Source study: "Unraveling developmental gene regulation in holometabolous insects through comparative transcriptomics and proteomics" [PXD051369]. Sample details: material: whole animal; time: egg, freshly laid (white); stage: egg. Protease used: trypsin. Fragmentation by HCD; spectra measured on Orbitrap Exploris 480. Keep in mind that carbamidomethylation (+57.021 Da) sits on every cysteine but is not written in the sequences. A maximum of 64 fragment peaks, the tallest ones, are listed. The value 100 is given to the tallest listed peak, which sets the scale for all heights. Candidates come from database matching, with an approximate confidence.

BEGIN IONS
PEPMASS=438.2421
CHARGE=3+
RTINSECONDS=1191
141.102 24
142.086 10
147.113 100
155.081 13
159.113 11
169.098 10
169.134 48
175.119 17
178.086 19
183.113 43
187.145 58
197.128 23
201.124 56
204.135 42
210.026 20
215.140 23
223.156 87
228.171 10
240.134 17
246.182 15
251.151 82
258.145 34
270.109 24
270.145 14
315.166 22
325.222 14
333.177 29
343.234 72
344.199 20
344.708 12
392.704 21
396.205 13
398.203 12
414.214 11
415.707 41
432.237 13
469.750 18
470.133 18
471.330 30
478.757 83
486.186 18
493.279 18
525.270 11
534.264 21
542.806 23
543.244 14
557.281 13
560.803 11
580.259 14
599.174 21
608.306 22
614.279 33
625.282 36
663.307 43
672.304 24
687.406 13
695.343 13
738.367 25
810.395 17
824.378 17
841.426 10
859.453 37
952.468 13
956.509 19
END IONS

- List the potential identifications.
  1. EVKPGDSEKPVK [99%]

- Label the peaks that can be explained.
  147.113 -> y1; 246.182 -> y2; 343.234 -> y3; 471.330 -> y4; 687.406 -> y6; 859.453 -> y8; 956.509 -> y9; 478.757 -> y9^2; 542.806 -> y10^2; 228.171 -> y2-H2O; 325.222 -> y3-H2O; 469.750 -> y9-H2O^2; 493.279 -> b5-H2O; 608.306 -> b6-H2O; 695.343 -> b7-H2O; 824.378 -> b8-H2O; 952.468 -> b9-H2O; 525.270 -> b10-H2O^2; 201.124 -> a2; 432.237 -> parent-H2O^3; 270.109 -> internal PGD; 398.203 -> internal KPGD; 486.186 -> internal PGDSE; 614.279 -> internal PGDSEK

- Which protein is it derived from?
  NADP-dependent oxidoreductase domain-containing protein (A0A8R2M1B2), residues 54 to 65.

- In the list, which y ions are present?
  y1, y2, y3, y4, y6, y8, y9 and y10.

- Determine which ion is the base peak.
  Peak at m/z 147.113, assigned y1: the last residue (K), charge 1+.

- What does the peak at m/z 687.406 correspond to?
  The ion y6 gives the peak at m/z 687.406; it corresponds to the last 6 residues (SEKPVK), charge 1+.